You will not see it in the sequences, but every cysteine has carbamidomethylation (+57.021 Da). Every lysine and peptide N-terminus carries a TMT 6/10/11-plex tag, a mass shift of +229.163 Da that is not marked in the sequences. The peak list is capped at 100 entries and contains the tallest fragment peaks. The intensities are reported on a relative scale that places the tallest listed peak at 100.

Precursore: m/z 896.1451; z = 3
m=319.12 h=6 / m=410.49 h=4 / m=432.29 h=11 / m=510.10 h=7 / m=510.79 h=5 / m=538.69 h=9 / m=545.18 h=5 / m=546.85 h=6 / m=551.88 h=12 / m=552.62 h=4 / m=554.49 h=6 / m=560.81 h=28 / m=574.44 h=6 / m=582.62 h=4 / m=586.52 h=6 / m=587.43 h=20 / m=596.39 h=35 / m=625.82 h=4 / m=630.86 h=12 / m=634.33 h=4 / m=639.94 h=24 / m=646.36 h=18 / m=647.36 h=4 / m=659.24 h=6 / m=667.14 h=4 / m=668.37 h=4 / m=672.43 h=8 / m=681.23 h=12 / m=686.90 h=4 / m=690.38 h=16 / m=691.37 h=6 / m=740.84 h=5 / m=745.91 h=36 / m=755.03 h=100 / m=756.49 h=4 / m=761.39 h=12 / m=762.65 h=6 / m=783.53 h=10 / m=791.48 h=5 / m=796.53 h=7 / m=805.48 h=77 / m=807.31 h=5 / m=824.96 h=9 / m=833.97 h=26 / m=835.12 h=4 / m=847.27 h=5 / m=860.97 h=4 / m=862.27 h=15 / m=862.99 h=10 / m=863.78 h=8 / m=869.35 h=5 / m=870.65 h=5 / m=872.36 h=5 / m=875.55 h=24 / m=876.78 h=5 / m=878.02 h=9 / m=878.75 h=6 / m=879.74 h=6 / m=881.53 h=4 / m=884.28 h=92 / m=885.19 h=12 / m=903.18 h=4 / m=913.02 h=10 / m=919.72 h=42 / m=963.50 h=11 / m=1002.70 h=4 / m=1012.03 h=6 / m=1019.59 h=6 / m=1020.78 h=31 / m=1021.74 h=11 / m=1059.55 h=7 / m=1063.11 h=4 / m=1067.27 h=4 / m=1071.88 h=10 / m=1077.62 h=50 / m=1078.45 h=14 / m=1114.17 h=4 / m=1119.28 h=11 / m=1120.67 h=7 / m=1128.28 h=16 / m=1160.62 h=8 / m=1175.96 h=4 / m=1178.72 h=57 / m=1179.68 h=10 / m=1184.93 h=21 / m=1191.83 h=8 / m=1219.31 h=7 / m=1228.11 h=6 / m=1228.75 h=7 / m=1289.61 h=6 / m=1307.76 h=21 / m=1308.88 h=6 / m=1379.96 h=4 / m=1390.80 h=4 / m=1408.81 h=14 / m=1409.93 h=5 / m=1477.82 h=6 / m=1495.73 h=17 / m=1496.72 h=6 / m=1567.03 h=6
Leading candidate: RPAPPVTATASTETGTGTDTILSGR (confidence 0.99)
Modifications: only the fixed ones
Molecular formula: C110[13C]4H193N32[15N]O41
Calculated mass: 2685.4136 Da
Precursor mass error: -0.1 ppm
Explained intensity: 72%
Cleavages seen: 16 of 24
Ion assignments: 755.03 is b13 2+, 884.28 is b16 2+, 805.48 is b14 2+, 1178.72 is y12, 1077.62 is y11, 919.72 is y9, 745.91 is b13-H2O 2+, 596.39 is b10 2+, 1020.78 is y10, 560.81 is b9 2+, 833.97 is b15 2+, 875.55 is b16-H2O 2+, 639.94 is b11 2+, 1184.93 is b22 2+, 1307.76 is y13, 646.36 is y6, 1495.73 is y15, 690.38 is b12 2+, 1128.28 is b21 2+, 1408.81 is y14, 1078.45 is y11 M+1, 761.39 is y7, 963.50 is b18 2+, 1119.28 is b21-H2O 2+, 432.29 is y4, 1021.74 is y10 M+1, 1071.88 is b20 2+, 913.02 is b17 2+, 1179.68 is y12 M+1, 1160.62 is y12-H2O, 1191.83 is b10, 1059.55 is y11-H2O, 1120.67 is b9, 1019.59 is b8, 1496.72 is y15 M+1, 1567.03 is y16, 319.12 is y3, 554.49 is b3, 1308.88 is y13 M+1, 1409.93 is y14 M+1, 1067.27 is y22 2+, 647.36 is y6 M+1, 1379.96 is b12

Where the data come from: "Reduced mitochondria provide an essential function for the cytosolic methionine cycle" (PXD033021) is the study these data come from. This one is from Paratrimastix pyriformis. Recorded for this sample: material: cells; tmt channels: differential centrifugation subcellular fractions (LOPIT). Proteins were proteolysed with trypsin. Instrument: Orbitrap Fusion (fragmentation by CID). Fragment m/z values are accurate only to about 0.5.